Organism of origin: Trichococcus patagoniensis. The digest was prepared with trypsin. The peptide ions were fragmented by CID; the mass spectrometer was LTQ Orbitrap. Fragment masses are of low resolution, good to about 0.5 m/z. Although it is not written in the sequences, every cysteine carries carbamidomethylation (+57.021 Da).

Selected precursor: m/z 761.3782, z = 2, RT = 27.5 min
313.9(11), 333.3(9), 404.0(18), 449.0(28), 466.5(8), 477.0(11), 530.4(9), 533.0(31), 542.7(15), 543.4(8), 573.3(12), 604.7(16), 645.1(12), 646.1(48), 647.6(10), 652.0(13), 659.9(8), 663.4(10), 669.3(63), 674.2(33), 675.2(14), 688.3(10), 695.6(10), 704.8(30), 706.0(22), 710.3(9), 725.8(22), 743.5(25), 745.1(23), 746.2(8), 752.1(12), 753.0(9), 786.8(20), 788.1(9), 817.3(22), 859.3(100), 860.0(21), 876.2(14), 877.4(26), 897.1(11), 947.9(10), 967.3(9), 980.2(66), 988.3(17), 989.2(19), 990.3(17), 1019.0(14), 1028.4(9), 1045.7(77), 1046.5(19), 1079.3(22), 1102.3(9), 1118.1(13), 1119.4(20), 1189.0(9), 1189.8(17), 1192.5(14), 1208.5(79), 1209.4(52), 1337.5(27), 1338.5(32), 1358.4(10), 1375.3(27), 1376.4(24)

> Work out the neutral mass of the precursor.
Applying (m/z − 1.00728) × 2 yields 1520.742 Da.

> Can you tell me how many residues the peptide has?
Number of residues: 14.

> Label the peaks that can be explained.
313.9 = b3, 404.0 = y4, 449.0 = a4, 477.0 = b4, 533.0 = y5, 604.7 = y11++, 645.1 = b6-H2O, 646.1 = y6, 669.3 = y12++, 704.8 = y13++, 745.1 = y7, 746.2 = y7 13C, 752.1 = prec-H2O++, 859.3 = y8, 876.2 = b8, 988.3 = y9, 989.2 = b9, 1028.4 = y10-NH3, 1045.7 = y10, 1046.5 = y10 13C, 1208.5 = y11, 1209.4 = y11 13C, 1337.5 = y12, 1358.4 = b13-NH3

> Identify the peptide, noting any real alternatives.
LAEYGENVLEAGEK (prob. 0.99)

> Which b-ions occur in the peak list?
b3, b4, b8 and b9.

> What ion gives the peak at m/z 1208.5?
mz=1208.5; ion=y11; description=the last 11 residues (YGENVLEAGEK), charge 1+